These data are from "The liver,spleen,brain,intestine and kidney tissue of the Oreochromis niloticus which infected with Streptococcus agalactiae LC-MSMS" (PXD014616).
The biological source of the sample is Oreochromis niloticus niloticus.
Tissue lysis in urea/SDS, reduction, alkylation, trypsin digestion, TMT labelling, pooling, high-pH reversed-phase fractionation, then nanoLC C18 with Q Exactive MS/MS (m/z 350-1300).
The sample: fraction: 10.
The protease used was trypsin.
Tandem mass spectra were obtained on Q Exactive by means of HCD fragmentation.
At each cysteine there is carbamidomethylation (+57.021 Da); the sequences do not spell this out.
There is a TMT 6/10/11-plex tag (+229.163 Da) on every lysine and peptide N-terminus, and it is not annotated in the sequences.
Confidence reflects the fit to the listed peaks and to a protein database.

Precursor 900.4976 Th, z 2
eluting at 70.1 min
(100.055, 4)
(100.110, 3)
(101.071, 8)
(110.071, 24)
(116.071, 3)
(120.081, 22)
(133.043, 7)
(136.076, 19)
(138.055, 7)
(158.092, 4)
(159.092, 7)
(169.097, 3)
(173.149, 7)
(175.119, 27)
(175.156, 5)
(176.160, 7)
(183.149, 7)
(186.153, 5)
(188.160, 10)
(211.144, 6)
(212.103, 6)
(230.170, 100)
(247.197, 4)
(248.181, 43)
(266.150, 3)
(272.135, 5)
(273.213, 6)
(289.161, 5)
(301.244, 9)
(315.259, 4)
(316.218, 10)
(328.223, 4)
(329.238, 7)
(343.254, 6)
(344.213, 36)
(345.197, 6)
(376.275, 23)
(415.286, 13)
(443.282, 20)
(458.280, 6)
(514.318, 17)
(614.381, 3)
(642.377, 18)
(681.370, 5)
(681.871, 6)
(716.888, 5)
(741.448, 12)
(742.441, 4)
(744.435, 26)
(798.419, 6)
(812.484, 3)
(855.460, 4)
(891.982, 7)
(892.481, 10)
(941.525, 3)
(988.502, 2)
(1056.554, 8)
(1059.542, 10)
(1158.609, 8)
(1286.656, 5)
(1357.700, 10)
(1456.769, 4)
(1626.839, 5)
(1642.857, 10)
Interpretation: NVAQVAEDTILQNR - near certain, 99%
Molecular formula: C73[13C]4H131N22[15N]O26 | Precursor error: +3.7 ppm | Backbone bonds with an ion: 10 of 13 | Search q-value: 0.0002 | Source protein: Talin 2 (TLN2, A0A669DFJ1) | Species: Oreochromis niloticus | Stretches of unproven order: T9-Q12
Peak identities: 101.071 = immonium Q; 158.092 = y1-NH3; 175.119 = y1; 230.170 = cleaved tag; 272.135 = y2-NH3; 289.161 = y2; 316.218 = a1; 328.223 = TIL internal; 344.213 = b1; 415.286 = a2; 443.282 = b2; 514.318 = b3; 614.381 = a4; 642.377 = b4; 741.448 = b5; 744.435 = y6; 812.484 = b6; 891.982 = p-NH3^2+; 892.481 = p-NH3^2+ iso1; 941.525 = b7; 988.502 = y8; 1056.554 = b8; 1059.542 = y9; 1158.609 = y10; 1357.700 = y12; 1456.769 = y13